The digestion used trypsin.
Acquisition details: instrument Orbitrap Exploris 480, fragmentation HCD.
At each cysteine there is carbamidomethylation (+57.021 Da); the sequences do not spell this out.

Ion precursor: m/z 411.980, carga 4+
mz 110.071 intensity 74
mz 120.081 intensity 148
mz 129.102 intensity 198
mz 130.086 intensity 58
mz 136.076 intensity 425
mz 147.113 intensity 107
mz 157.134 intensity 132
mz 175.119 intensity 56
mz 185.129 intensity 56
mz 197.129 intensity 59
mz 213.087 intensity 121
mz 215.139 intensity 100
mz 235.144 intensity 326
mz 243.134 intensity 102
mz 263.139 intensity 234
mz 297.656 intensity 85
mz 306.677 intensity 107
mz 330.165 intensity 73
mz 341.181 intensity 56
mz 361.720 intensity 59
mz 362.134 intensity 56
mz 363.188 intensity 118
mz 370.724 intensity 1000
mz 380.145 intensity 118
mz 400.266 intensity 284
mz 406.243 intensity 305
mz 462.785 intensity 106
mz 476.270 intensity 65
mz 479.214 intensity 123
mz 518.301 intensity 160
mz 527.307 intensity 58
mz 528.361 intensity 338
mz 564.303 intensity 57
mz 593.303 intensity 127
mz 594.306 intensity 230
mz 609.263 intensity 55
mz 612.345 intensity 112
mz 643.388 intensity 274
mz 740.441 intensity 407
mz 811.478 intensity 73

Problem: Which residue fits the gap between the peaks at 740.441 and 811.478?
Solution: The match is alanine (A): gap 71.037, residue mass 71.037.

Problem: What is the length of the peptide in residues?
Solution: 14 amino acid residues.

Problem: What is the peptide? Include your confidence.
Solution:
1. VYTDLELAPDKPRK | 0.99

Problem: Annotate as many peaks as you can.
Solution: 147.11 y1 +K | 400.27 y3 +PR | 528.36 y4 +K | 643.39 y5 +D | 740.44 y6 +P | 370.72 y6^2 | 811.48 y7 +A | 406.24 y7^2 | 462.79 y8^2 +L | 527.31 y9^2 +E | 263.14 b2 +VY | 479.21 b4 +TD | 129.10 y1-H2O | 130.09 y1-NH3 | 361.72 y6-H2O^2 | 518.30 y9-H2O^2 | 235.14 a2 | 157.13 internal LA-CO | 185.13 internal LA | 213.09 internal PD | 215.14 internal LE-CO | 243.13 internal LE | 330.17 internal TDL | 341.18 internal PDK | 362.13 internal YTD-H2O | 380.15 internal YTD | 136.08 imm. Y

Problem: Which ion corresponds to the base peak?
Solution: It is y6^2 at m/z 370.724: the last 6 residues (PDKPRK), charge 2+.

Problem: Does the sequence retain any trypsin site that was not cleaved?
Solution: 1: after R13.